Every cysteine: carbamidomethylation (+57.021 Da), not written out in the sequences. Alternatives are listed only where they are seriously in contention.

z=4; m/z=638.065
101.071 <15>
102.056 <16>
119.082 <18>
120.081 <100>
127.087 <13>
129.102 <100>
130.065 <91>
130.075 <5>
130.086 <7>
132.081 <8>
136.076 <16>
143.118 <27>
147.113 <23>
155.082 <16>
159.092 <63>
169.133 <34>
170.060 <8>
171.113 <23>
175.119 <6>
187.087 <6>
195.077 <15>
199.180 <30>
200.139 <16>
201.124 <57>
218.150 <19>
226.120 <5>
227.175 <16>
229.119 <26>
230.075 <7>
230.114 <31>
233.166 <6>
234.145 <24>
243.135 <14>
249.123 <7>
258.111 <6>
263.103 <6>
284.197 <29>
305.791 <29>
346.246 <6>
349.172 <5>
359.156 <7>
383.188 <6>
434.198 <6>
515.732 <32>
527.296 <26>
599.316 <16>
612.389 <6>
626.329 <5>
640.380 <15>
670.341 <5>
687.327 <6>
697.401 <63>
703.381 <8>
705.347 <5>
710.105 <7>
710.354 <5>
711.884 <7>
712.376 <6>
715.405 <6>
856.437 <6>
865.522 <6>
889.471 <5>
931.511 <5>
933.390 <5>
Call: GLLIFDASSSWGPQM(+15.99)SASVHLDSK [90%]
Chemical formula: C112H173N29O37S | Bond coverage: 6 of 23 | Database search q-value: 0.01 | Protein: Apolipoprotein B-100 (APOB, P04114) | Protein positions: 1451-1474 | Residues the ladder does not order: G1-L2, I4-V19, H20-L21
Peaks accounted for:
101.071 <15> (imm(Q))
102.056 <16> (unknown)
119.082 <18> (unknown)
120.081 <100> (imm(F))
127.087 <13> (unknown)
129.102 <100> (y1-H2O)
130.065 <91> (unknown)
130.075 <5> (unknown)
130.086 <7> (y1-NH3)
132.081 <8> (unknown)
136.076 <16> (unknown)
143.118 <27> (a2)
147.113 <23> (y1)
155.082 <16> (unknown)
159.092 <63> (imm(W))
169.133 <34> (unknown)
170.060 <8> (unknown)
171.113 <23> (b2)
175.119 <6> (unknown)
187.087 <6> (unknown)
195.077 <15> (unknown)
199.180 <30> (unknown)
200.139 <16> (unknown)
201.124 <57> (unknown)
218.150 <19> (unknown)
226.120 <5> (unknown)
227.175 <16> (unknown)
229.119 <26> (unknown)
230.075 <7> (unknown)
230.114 <31> (unknown)
233.166 <6> (unknown)
234.145 <24> (y2)
243.135 <14> (unknown)
249.123 <7> (unknown)
258.111 <6> (unknown)
263.103 <6> (unknown)
284.197 <29> (b3)
305.791 <29> (unknown)
346.246 <6> (unknown)
349.172 <5> (y3)
359.156 <7> (unknown)
383.188 <6> (unknown)
434.198 <6> (unknown)
515.732 <32> (unknown)
527.296 <26> (unknown)
599.316 <16> (y5)
612.389 <6> (unknown)
626.329 <5> (unknown)
640.380 <15> (unknown)
670.341 <5> (unknown)
687.327 <6> (unknown)
697.401 <63> (unknown)
703.381 <8> (unknown)
705.347 <5> (unknown)
710.105 <7> (unknown)
710.354 <5> (unknown)
711.884 <7> (unknown)
712.376 <6> (unknown)
715.405 <6> (unknown)
856.437 <6> (unknown)
865.522 <6> (unknown)
889.471 <5> (unknown)
931.511 <5> (unknown)
933.390 <5> (unknown)

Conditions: The sample is from Homo sapiens. Sample details: material: HDL from plasma; clinical group: healthy control (potential kidney donor). Digestion was done with trypsin. MS instrument: Q Exactive.